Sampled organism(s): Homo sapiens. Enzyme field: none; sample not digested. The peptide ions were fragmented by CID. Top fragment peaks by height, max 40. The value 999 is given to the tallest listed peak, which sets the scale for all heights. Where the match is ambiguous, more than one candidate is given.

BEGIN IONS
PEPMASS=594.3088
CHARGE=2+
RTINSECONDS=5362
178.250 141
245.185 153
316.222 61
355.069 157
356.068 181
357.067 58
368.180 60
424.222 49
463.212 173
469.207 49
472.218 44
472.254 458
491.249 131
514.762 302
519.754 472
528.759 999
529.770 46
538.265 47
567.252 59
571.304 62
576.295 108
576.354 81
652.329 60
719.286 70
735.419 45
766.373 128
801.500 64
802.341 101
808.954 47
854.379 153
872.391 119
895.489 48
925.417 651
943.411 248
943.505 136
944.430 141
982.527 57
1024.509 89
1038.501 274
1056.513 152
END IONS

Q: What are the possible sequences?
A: EYERFFALL
Probability: 99%

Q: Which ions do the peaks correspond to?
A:
245.185	y2
316.222	y3
463.212	b7-H2O 2+
472.218	b7 2+
519.754	b8-H2O 2+
528.759	b8 2+
854.379	b6-H2O
872.391	b6
925.417	b7-H2O
1038.501	b8-H2O
1056.513	b8
Likely also present: FYINSGTLQF [z=2] - b3 424.222, b4 538.265, y6 652.329, y7 766.373, b9 1024.509